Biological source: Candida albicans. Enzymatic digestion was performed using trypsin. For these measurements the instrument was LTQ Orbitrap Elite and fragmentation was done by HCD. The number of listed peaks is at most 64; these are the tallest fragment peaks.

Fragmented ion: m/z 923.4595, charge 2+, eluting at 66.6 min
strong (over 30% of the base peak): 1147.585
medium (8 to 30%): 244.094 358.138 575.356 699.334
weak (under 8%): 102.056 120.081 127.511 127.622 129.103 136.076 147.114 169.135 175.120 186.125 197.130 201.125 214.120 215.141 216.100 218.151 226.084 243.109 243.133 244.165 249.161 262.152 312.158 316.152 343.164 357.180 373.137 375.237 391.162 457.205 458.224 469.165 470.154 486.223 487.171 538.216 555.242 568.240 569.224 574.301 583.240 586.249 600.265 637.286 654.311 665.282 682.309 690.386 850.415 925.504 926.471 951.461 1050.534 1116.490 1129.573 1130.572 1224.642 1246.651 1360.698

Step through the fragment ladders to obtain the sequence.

A neutral mass of 1844.904 Da follows from the precursor at m/z 923.4595 with charge 2+.

y ions in order from the C-terminus, measured from water plus a proton (19.018):
y1 175.120: +156.102 = R
y2 262.152: +87.032 = S
y3 375.237: +113.085 = L/I
y5 575.356: +200.119 = tentatively L/I + S, or T + V, order unknown
y6 690.386: +115.030 = D
y7 850.415: +160.029 = C(+57.02)
y8 951.461: +101.046 = T
y9 1050.534: +99.073 = V
y10 1147.585: +97.051 = P
y11 1246.651: +99.066 = V
y12 1360.698: +114.047 = N
The last y ion falls 485.21 short of MH+, which corresponds to a gap of unknown composition

b series | from N-terminus | start H+ (1.007):
b2 243.133: +242.126 = tentatively E + L/I, or K + N, order unknown
b3 357.180: +114.047 = N
b4 486.223: +129.043 = E
b5 600.265: +114.042 = N
b6 699.334: +99.069 = V

These steps get as far as {242.126}NENVPVTC[Carbamidomethyl]D{200.119}LSR, leaving the gaps open. Each L may be isoleucine.

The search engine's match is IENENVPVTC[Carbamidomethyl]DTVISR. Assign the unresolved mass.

242.126: IE, 242.127 by calculation
200.119: TV, 200.116 by calculation
Calculated mass 1844.894 Da; observed 1844.904 Da.

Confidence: 0.99
Peak labels: imm(E) 102.056; int VP-CO 169.135; y1 175.120; int NV-CO 186.125; int VP 197.130; int VT 201.125; int NV 214.120; a2 215.141; int EN-CO 216.100; int EN-H2O 226.084; b2 243.133; int EN 244.094; y2 262.152; int DTV 316.152; int ENV 343.164; b3 357.180; int NEN 358.138; int ENE 373.137; y3 375.237; int NENV 457.205; a4 458.224; b4 486.223; y10++ 574.301; y5 575.356; b5-NH3 583.240; b5 600.265; b6-NH3 682.309; y6 690.386; b6 699.334; y7 850.415; y8 951.461; y9 1050.534; y10-H2O 1129.573; y10-H2O isotope 1130.572; y10 1147.585; y11 1246.651; y12 1360.698